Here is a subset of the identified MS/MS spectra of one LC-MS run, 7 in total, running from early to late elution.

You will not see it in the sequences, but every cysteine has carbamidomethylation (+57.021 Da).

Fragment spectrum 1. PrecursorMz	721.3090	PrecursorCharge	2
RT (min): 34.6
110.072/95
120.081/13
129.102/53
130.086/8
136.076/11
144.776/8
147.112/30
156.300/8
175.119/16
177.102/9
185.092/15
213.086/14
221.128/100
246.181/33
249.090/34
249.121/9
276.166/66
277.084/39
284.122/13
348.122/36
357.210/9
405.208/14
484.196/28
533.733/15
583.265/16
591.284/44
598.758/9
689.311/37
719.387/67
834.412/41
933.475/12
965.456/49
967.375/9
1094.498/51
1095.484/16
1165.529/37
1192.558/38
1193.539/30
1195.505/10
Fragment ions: y_5 = 719.387; y_2 = 276.166; y_8 = 1094.498; y_7 = 965.456; y_4 = 591.284; y_6 = 834.412; b_2 = 277.084; precursor-CH4SO 2+ = 689.311; y_9 = 1165.529; b_3 = 348.122; a_2 = 249.090; y_9 2+ = 583.265; y_1 = 175.119; y_3 = 405.208; b_2-CH4SO = 213.086; b_3-CH4SO = 284.122
Proposed peptides:
* M[Oxidation]EAEMDKWETR: 0.99
Molecular formula: C59H92N16O22S2
Calculated mass: 1440.6014 Da

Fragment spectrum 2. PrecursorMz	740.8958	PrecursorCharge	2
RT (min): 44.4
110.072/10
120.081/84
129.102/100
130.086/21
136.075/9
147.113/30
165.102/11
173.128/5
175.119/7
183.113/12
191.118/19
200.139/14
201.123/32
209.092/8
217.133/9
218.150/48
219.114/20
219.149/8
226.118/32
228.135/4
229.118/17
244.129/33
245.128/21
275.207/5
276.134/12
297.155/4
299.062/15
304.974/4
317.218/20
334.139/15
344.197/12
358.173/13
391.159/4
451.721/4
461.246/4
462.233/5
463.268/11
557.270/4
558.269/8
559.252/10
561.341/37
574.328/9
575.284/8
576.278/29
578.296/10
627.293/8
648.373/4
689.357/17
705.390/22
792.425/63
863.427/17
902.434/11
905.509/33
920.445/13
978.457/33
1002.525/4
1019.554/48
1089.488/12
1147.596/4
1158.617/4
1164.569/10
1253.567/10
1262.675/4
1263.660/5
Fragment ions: y_1-H2O = 129.102; immonium F = 120.081; y_8 = 792.425; y_2 = 218.150; y_10 = 1019.554; y_5 = 561.341; y_9 = 905.509; int DK = 244.129; y_2-NH3 = 201.123; y_1 = 147.113; b_5 = 576.278; y_7 = 705.390; int PF = 245.128; y_1-NH3 = 130.086; b_2 = 219.114; y_3 = 317.218; a_2 = 191.118; b_6 = 689.357; b_3 = 334.139; y_2-H2O = 200.139; b_9 = 920.445; int DKN = 358.173; y_7-H2O 2+ = 344.197; b_9-H2O = 902.434; b_5-NH3 = 559.252; b_11 = 1164.569; int PF-CO = 217.133; y_11 2+ = 574.328; b_5-H2O = 558.269; b_4 = 462.233; int NI = 228.135; y_6 = 648.373; y_10-NH3 = 1002.525; b_9-H2O 2+ = 451.721; y_12 = 1262.675
Proposed peptides:
* FADKNISGSPFVAK: 0.99
Molecular formula: C68H105N17O20
Calculated mass: 1479.7722 Da

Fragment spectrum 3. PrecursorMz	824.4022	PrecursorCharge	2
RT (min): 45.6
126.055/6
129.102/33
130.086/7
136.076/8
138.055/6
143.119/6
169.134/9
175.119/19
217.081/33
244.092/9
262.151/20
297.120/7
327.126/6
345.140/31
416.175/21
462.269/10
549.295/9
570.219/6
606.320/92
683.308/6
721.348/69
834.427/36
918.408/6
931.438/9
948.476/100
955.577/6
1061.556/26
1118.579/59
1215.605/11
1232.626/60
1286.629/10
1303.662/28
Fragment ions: y_9 = 948.476; y_6 = 606.320; y_7 = 721.348; y_12 = 1232.626; y_11 = 1118.579; y_8 = 834.427; b_2 = 217.081; b_3 = 345.140; y_13 = 1303.662; y_10 = 1061.556; b_4 = 416.175; y_2 = 262.151; y_1 = 175.119; y_12-NH3 = 1215.605; y_13-NH3 = 1286.629; y_4 = 462.269; y_9-NH3 = 931.438; int DQ = 244.092; y_5 = 549.295; b_6-NH3 = 570.219; b_7-NH3 = 683.308; b_3-H2O = 327.126
Proposed peptides:
* TDQANGLNIDGSTVSR: 0.99
Molecular formula: C65H110N22O28
Calculated mass: 1646.7860 Da

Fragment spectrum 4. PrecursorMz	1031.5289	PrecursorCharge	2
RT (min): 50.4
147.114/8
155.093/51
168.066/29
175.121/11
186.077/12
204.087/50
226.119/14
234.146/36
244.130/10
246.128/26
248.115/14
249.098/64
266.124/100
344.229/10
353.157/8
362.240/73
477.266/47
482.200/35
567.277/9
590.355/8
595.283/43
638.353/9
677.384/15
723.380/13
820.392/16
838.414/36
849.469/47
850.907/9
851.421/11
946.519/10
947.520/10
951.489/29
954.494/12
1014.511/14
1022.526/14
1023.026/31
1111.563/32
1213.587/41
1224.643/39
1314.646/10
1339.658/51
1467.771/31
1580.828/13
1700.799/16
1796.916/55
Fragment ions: b_2 = 266.124; y_3 = 362.240; b_2-NH3 = 249.098; y_16 = 1796.916; y_8 = 849.469; y_4 = 477.266; b_5 = 595.283; b_10 = 1213.587; y_11 = 1224.643; y_2 = 234.146; b_7 = 838.414; b_4 = 482.200; y_10 = 1111.563; precursor-NH3 2+ = 1023.026; y_13 = 1467.771; b_8 = 951.489; b_15 = 1700.799; b_7-H2O = 820.392; y_6 = 677.384; b_2-H2O = 248.115; precursor-H2O 2+ = 1022.526; b_6 = 723.380; y_17-NH3 2+ = 954.494; int KD = 244.130; y_3-H2O = 344.229; b_11 = 1314.646; b_15 2+ = 850.907; y_5 = 590.355; b_3 = 353.157; y_1 = 147.114
Proposed peptides:
* HQSELKDIFDTASIDKSK: 0.99
Molecular formula: C89H144N24O32
Calculated mass: 2061.0378 Da

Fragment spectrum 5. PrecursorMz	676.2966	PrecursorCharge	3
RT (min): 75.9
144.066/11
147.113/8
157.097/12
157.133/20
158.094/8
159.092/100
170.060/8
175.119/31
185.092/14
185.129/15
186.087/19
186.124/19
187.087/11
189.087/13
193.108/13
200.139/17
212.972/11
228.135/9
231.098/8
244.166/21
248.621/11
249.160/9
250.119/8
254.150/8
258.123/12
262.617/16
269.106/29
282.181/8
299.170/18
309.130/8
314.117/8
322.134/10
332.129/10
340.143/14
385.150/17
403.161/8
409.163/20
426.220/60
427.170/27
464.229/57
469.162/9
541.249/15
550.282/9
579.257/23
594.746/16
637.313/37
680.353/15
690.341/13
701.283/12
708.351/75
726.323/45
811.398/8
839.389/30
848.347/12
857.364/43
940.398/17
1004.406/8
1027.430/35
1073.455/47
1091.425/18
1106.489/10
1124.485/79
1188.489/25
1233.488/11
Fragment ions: y_10-CH4SO = 1124.485; b_7 = 708.351; y_4 = 464.229; y_6 = 726.323; y_7 = 857.364; b_6 = 637.313; y_9-CH4SO = 1027.430; y_1 = 175.119; b_8 = 839.389; b_2 = 269.106; b_4 = 427.170; y_10 = 1188.489; y_5 = 579.257; b_4-H2O = 409.163; int LA-CO = 157.133; y_9 = 1091.425; y_8-CH4SO = 940.398; b_5 2+ = 262.617; y_10 2+ = 594.746; a_7 = 680.353; int LA = 185.129; b_3 = 340.143; int SP = 185.092; b_7-H2O = 690.341; int SP-CO = 157.097; int PSM[Oxidation] = 332.129; b_3-H2O = 322.134; int PSM[Oxidation]-H2O = 314.117; y_1-NH3 = 158.094; a_8 = 811.398; int PLA = 282.181; y_8 = 1004.406
Proposed peptides:
* HMASPLAMPSM[Oxidation]MFDSMAR: 0.98
Molecular formula: C84H135N23O25S5
Calculated mass: 2025.8603 Da

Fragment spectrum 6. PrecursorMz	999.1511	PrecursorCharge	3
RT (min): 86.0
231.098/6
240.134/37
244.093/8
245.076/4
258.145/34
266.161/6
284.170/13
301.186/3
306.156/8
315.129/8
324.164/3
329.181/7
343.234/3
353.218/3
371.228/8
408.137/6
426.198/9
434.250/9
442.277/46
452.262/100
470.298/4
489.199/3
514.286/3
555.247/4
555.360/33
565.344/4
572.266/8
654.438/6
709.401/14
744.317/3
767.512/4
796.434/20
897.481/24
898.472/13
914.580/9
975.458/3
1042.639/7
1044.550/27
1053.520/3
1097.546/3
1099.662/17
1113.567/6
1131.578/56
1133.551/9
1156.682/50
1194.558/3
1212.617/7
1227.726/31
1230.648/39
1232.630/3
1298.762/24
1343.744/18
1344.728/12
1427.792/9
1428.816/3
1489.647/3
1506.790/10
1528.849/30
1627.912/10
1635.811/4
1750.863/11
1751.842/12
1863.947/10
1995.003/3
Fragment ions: y_4 = 452.262; y_11 = 1131.578; y_12 = 1230.648; b_3-H2O = 240.134; b_3 = 258.145; y_10 = 1044.550; y_9 = 897.481; y_8 = 796.434; y_13 = 1343.744; y_7 = 709.401; y_2 = 284.170; y_16 = 1750.863; y_14 = 1506.790; y_17 = 1863.947; b_5-NH3 = 426.198; y_4-H2O = 434.250; int PAH = 306.156; b_6 = 572.266; int NE = 244.093; int ANE = 315.129; b_4 = 329.181; y_11-H2O = 1113.567; int ET = 231.098; y_2-H2O = 266.161; int DEY = 408.137; int DE = 245.076; y_5 = 565.344; b_6-NH3 = 555.247; a_4 = 301.186; y_18 = 1995.003; b_14 = 1489.647; int MLDE = 489.199; y_19-NH3 2+ = 1053.520; y_20 2+ = 1097.546
Proposed peptides:
* ASVANETEAQMLDEYIVSFTSGSIPAHK: 0.99
Molecular formula: C130H203N33O46S
Calculated mass: 2994.4281 Da
Another precursor seems to contribute: SVAIVTEAAGGGAFLVLPLGR (2+, m/z 999.58): b_4 = 371.228; y_4 = 442.277; b_5 = 470.298; y_5 = 555.360; y_7 = 767.512; y_8 = 914.580; y_10 = 1042.639; y_11 = 1099.662; y_12 = 1156.682; y_13 = 1227.726; y_14 = 1298.762; y_15 = 1427.792; y_16 = 1528.849; y_17 = 1627.912

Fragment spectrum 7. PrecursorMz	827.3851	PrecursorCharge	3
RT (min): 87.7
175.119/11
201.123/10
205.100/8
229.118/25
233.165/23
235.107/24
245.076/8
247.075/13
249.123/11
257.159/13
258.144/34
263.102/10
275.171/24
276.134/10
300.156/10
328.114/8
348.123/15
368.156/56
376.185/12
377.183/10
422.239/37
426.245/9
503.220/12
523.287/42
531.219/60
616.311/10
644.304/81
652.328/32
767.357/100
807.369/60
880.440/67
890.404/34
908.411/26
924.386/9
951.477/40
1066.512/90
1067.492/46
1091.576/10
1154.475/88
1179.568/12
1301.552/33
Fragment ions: y_6 = 767.357; y_9 = 1066.512; b_9 = 1154.475; b_5 = 644.304; y_7 = 880.440; b_6 = 807.369; b_4 = 531.219; b_3 = 368.156; y_4 = 523.287; y_8 = 951.477; y_3 = 422.239; y_2-NH3 = 258.144; b_7-H2O = 890.404; b_10 = 1301.552; y_5 = 652.328; b_7 = 908.411; int LD = 229.118; y_2 = 275.171; int DF-CO = 235.107; int TMD = 348.123; int MD = 247.075; y_2-H2O = 257.159; int DFL = 376.185; int TF = 249.123; a_5 = 616.311; int LDA = 300.156; int TFQ = 377.183; int DF = 263.102; int FQ = 276.134; int LD-CO = 201.123; int DE = 245.076
Proposed peptides:
* TEHYLYTMDFLDAIDETFQK: 0.99
Molecular formula: C113H162N24O37S
Calculated mass: 2479.1253 Da

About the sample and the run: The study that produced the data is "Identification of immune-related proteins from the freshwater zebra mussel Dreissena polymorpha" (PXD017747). Material from Dreissena polymorpha was analysed. The protease here was trypsin. Measured on Q Exactive HF.